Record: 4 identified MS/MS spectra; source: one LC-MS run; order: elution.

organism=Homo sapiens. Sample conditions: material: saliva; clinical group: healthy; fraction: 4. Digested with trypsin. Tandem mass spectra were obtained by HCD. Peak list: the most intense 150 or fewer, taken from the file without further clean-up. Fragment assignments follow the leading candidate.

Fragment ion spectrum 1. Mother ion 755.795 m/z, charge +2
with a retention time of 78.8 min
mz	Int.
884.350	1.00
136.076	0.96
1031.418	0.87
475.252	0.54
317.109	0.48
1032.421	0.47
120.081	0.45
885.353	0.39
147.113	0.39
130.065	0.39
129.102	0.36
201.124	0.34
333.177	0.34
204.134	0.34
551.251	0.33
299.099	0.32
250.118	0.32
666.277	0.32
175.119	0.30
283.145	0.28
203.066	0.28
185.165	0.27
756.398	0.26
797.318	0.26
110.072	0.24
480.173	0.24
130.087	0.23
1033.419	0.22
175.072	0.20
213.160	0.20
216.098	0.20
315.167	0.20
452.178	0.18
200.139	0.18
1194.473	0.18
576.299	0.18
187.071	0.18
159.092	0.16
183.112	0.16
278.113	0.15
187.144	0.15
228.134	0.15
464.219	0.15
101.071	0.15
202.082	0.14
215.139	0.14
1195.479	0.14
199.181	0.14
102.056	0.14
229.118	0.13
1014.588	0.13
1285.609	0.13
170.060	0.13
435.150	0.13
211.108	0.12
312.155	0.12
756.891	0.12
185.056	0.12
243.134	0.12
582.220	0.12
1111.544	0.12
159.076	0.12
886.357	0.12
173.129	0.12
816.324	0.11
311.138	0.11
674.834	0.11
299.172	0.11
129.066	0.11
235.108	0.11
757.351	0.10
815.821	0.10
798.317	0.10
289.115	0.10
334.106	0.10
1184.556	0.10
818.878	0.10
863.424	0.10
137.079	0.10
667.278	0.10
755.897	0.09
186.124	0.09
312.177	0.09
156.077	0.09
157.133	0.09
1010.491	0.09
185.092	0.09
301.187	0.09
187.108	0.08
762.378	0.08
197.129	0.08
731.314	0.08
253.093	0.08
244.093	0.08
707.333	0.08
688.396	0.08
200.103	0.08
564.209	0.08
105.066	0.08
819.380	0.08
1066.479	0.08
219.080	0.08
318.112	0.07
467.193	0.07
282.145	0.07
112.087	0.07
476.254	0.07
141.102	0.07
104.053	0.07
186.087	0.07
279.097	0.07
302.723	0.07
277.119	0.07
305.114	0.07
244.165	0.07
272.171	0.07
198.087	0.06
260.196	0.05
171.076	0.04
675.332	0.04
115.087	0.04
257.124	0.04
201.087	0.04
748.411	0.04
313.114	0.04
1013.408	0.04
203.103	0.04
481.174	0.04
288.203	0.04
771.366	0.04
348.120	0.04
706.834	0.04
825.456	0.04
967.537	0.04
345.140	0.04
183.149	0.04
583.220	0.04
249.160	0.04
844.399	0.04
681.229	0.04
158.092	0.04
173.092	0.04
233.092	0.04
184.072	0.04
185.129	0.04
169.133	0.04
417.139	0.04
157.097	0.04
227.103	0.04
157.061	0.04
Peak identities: 147.113 y_1 +K, 204.134 y_2 +G, 333.177 y_3 +E, 464.219 y_4 +M, 551.251 y_5 +S, 666.277 y_6 +D, 797.318 y_7 +M, 884.350 y_8 +S, 1031.418 y_9 +F, 1194.473 y_10 +Y, 203.066 b_2 +N(+0.98)S, 317.109 b_3 +N, 480.173 b_4 +Y, 129.102 y_1-H2O, 130.087 y_1-NH3, 186.124 y_2-H2O, 187.108 y_2-NH3, 315.167 y_3-H2O, 1013.408 y_9-H2O, 185.056 b_2-H2O, 299.099 b_3-H2O, 175.072 a_2, 289.115 a_3, 452.178 a_4, 159.076 int(EG-CO), 184.072 int(SN-H2O), 187.071 int(EG), 202.082 int(SN), 219.080 int(SM), 235.108 int(FS), 250.118 int(NY-CO), 278.113 int(NY), 283.145 int(YF-CO), 311.138 int(YF), 318.112 int(MEG), 334.106 int(SMD), 348.120 int(SME), 481.174 int(FSMD), 102.056 E immonium, 104.053 M immonium, 120.081 F immonium, 136.076 Y immonium, 137.079 Y immonium isotope, 667.278 y_6 isotope, 798.317 y_7 isotope, 885.353 y_8 isotope, 886.357 y_8 2nd isotope, 1032.421 y_9 isotope, 1033.419 y_9 2nd isotope, 1195.479 y_10 isotope
Best candidate: N(+0.98)SNYFSMDSMEGK [high] or NSN(+0.98)YFSMDSMEGK [very low]
The fragments leave the site open.
Bonds covered: 11 of 12
Residues whose order the peaks leave open: N1-S2

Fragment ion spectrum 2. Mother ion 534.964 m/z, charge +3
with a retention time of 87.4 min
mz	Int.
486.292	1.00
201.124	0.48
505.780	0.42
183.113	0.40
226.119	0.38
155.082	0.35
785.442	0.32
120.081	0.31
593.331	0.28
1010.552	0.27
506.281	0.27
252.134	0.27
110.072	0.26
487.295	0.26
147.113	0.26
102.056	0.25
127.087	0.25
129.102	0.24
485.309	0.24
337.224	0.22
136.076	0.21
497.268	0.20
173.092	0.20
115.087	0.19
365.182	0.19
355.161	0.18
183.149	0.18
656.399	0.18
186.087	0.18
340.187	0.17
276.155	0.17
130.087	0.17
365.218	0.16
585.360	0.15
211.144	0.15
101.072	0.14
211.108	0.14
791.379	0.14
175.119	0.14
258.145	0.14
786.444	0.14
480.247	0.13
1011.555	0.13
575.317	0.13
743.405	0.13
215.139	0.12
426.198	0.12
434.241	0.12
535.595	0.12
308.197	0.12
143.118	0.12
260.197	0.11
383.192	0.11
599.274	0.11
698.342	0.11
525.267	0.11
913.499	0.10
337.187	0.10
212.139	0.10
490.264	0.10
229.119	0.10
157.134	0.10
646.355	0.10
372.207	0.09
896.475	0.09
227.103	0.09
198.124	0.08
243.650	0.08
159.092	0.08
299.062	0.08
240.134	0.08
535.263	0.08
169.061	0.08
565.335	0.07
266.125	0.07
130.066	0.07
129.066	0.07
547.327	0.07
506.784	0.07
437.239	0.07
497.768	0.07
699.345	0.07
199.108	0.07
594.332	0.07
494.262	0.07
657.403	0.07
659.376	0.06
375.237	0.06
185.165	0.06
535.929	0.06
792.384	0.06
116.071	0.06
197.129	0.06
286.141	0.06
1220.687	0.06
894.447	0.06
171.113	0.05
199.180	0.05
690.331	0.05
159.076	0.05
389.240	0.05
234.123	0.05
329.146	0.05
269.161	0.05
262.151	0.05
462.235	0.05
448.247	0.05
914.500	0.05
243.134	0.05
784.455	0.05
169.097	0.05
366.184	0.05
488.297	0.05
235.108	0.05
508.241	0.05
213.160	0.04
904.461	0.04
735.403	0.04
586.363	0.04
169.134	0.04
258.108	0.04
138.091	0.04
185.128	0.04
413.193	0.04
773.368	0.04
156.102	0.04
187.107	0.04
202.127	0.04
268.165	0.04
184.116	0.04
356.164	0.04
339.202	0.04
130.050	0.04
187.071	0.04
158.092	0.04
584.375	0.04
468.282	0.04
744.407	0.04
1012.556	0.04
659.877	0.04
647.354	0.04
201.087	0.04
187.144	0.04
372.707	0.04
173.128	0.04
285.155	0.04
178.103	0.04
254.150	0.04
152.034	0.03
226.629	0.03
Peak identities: 147.113 y_1 +K, 276.155 y_2 +Q(+0.98), 389.240 y_3 +L, 486.292 y_4 +P, 243.650 y_4(2+), 585.360 y_5 +V, 656.399 y_6 +A, 785.442 y_7 +E, 913.499 y_8 +Q, 1010.552 y_9 +P, 505.780 y_9(2+), 1220.687 y_11 +PL, 659.376 y_12(2+) +P, 229.119 b_2 +EV, 286.141 b_3 +G, 383.192 b_4 +P, 480.247 b_5 +P, 593.331 b_6 +L, 129.102 y_1-H2O, 130.087 y_1-NH3, 468.282 y_4-H2O, 896.475 y_8-NH3, 448.247 y_8-H2O(2+), 497.268 y_9-NH3(2+), 211.108 b_2-H2O, 365.182 b_4-H2O, 462.235 b_5-H2O, 575.317 b_6-H2O, 102.056 a_1, 201.124 a_2, 258.145 a_3, 565.335 a_6, 127.087 int(GP-CO), 143.118 int(AV-CO), 155.082 int(GP), 169.134 int(VP-CO), 171.113 int(AV), 173.092 int(EA-CO), 183.149 int(PL-CO), 197.129 int(VP), 198.124 int(PQ-CO), 201.087 int(EA), 211.144 int(PL), 215.139 int(LQ(+0.98)-CO), 226.119 int(PQ), 243.134 int(LQ(+0.98)), 252.134 int(GPP), 254.150 int(VGP), 258.108 int(QE), 268.165 int(AVP), 308.197 int(PPL), 329.146 int(QEA), 339.202 int(LPQ), 340.187 int(PLQ(+0.98)), 355.161 int(PQE), 365.218 int(GPPL), 426.198 int(PQEA), 525.267 int(PQEAV), 101.072 Q immonium, 202.127 a_2 isotope, 356.164 int(PQE) isotope, 366.184 b_4-H2O isotope, 487.295 y_4 isotope, 488.297 y_4 2nd isotope, 497.768 y_9-NH3(2+) isotope, 506.281 y_9(2+) isotope, 506.784 y_9(2+) 2nd isotope, 586.363 y_5 isotope, 594.332 b_6 isotope, 657.403 y_6 isotope, 659.877 y_12(2+) isotope, 786.444 y_7 isotope, 914.500 y_8 isotope, 1011.555 y_9 isotope, 1012.556 y_9 2nd isotope
Best candidate: EVGPPLPQEAVPLQ(+0.98)K [very high]
Bonds covered: 13 of 14
Residues whose order the peaks leave open: E1-V2

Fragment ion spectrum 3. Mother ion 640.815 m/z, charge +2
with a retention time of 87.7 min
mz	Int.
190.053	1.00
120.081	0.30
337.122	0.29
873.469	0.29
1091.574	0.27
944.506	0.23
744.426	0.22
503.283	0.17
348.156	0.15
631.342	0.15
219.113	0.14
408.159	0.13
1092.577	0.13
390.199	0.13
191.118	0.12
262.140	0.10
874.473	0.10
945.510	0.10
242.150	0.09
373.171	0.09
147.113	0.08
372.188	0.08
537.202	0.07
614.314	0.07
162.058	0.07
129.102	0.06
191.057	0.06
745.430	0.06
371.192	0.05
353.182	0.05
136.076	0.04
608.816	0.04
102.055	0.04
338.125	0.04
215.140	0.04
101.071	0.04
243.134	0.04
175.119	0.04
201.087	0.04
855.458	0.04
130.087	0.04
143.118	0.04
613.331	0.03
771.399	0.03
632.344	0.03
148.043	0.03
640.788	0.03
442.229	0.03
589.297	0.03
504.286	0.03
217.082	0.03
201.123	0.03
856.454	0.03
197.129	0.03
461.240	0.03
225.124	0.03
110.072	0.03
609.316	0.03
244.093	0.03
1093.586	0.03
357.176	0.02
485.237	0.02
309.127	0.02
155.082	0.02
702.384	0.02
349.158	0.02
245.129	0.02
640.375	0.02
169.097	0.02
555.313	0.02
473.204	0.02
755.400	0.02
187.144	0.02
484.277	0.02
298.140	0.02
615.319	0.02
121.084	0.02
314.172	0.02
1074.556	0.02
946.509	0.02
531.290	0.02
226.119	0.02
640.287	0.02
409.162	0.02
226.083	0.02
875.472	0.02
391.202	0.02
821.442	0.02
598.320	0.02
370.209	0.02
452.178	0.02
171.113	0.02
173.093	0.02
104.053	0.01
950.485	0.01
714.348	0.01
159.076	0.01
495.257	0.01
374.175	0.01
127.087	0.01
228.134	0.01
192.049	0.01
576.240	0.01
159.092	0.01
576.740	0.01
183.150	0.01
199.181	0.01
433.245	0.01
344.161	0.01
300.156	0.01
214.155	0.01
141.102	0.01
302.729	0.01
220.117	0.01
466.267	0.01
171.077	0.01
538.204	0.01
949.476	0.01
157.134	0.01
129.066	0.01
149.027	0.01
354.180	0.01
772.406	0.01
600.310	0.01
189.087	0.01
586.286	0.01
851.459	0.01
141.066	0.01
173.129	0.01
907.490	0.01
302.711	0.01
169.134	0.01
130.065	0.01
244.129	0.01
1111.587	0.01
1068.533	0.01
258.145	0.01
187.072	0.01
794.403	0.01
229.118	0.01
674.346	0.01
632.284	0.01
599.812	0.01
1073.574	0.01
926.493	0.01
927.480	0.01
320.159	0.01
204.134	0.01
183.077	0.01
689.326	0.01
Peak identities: 147.113 y_1 +K, 262.140 y_2 +D, 390.199 y_3 +Q, 503.283 y_4 +I, 631.342 y_5 +Q, 744.426 y_6 +I, 873.469 y_7 +E, 944.506 y_8 +A, 1091.574 y_9 +F, 190.053 b_1 +(+42.01)-M(+15.99), 337.122 b_2 +F, 408.159 b_3 +A, 537.202 b_4 +E, 129.102 y_1-H2O, 130.087 y_1-NH3, 244.129 y_2-H2O, 372.188 y_3-H2O, 373.171 y_3-NH3, 613.331 y_5-H2O, 614.314 y_5-NH3, 855.458 y_7-H2O, 926.493 y_8-H2O, 927.480 y_8-NH3, 1073.574 y_9-H2O, 1074.556 y_9-NH3, 344.161 b_3-CH4SO, 473.204 b_4-CH4SO, 586.286 b_5-CH4SO, 714.348 b_6-CH4SO, 162.058 a_1, 309.127 a_2, 608.816 precursor-CH4SO(2+), 173.093 int(AE-CO), 183.077 int(AE-H2O), 191.118 int(FA-CO), 201.087 int(AE), 214.155 int(IQ-CO), 215.140 int(EI-CO), 219.113 int(FA), 225.124 int(EI-H2O), 242.150 int(IQ), 243.134 int(EI), 244.093 int(QD), 314.172 int(AEI), 348.156 int(FAE), 353.182 int(EIQ-H2O), 357.176 int(IQD), 370.209 int(QIQ), 371.192 int(EIQ), 442.229 int(AEIQ), 461.240 int(FAEI), 484.277 int(EIQI), 485.237 int(QIQD), 101.071 Q immonium, 102.055 E immonium, 104.053 M immonium, 120.081 F immonium, 121.084 F immonium isotope, 191.057 b_1 isotope, 220.117 int(FA) isotope, 338.125 b_2 isotope, 349.158 int(FAE) isotope, 374.175 y_3-NH3 isotope, 391.202 y_3 isotope, 409.162 b_3 isotope, 504.286 y_4 isotope, 538.204 b_4 isotope, 609.316 precursor-CH4SO(2+) isotope, 615.319 y_5-NH3 isotope, 632.344 y_5 isotope, 745.430 y_6 isotope, 856.454 y_7-H2O isotope, 874.473 y_7 isotope, 875.472 y_7 2nd isotope, 945.510 y_8 isotope, 946.509 y_8 2nd isotope, 1092.577 y_9 isotope, 1093.586 y_9 2nd isotope
Best candidate: (+42.01)-M(+15.99)FAEIQIQDK [very high]
Bonds covered: 9 of 9
Residues whose order the peaks leave open: none

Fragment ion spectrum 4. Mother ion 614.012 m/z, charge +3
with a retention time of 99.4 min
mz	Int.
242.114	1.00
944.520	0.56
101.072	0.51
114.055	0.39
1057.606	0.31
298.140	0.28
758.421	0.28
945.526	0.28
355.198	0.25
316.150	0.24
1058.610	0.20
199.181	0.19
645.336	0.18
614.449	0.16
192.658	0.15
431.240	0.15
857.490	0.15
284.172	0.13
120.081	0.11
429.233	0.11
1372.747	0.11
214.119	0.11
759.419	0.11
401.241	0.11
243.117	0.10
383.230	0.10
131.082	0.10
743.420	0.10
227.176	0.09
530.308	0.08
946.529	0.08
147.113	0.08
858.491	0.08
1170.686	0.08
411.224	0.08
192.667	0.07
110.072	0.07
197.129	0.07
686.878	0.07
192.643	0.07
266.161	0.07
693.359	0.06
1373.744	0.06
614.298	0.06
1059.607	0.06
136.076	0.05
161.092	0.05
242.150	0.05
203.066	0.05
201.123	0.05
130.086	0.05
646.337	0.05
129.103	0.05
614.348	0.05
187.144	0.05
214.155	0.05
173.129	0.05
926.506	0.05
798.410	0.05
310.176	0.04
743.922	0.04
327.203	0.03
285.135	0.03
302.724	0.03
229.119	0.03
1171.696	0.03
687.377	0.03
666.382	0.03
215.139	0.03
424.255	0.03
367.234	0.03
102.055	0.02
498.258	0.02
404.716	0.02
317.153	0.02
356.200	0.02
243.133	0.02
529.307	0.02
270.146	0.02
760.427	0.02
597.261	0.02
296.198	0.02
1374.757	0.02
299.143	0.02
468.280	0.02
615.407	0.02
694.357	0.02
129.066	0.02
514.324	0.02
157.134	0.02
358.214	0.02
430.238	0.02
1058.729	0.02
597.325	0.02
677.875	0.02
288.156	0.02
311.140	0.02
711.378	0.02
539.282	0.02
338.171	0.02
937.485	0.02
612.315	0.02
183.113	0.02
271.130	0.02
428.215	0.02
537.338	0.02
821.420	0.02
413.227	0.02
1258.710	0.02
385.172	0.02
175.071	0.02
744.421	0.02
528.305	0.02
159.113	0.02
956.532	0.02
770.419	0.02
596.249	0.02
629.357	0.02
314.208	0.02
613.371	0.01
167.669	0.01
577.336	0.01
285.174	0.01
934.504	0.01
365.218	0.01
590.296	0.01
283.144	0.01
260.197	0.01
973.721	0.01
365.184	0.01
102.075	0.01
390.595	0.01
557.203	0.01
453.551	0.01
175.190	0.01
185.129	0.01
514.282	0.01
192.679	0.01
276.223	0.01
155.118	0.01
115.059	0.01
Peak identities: 147.113 y_1 +K, 284.172 y_2 +H, 431.240 y_3 +F, 530.308 y_4 +V, 645.336 y_5 +D, 758.421 y_6 +I, 857.490 y_7 +V, 944.520 y_8 +S, 1057.606 y_9 +L, 529.307 y_9(2+), 1170.686 y_10 +I, 129.103 y_1-H2O, 130.086 y_1-NH3, 266.161 y_2-H2O, 413.227 y_3-H2O, 926.506 y_8-H2O, 577.336 y_10-NH3(2+), 677.875 y_12-NH3(2+), 296.198 int(SIL-H2O), 314.208 int(SIL), 401.241 int(SILS), 101.072 Q immonium, 110.072 H immonium, 120.081 F immonium, 102.075 Q immonium isotope, 285.174 y_2 isotope, 646.337 y_5 isotope, 759.419 y_6 isotope, 760.427 y_6 2nd isotope, 858.491 y_7 isotope, 945.526 y_8 isotope, 946.529 y_8 2nd isotope, 1058.610 y_9 isotope, 1059.607 y_9 2nd isotope, 1171.696 y_10 isotope
Best candidate: (+43.01)-AQLLNSILSVIDVFHK [high]
Bonds covered: 10 of 15
Residues whose order the peaks leave open: A1-S6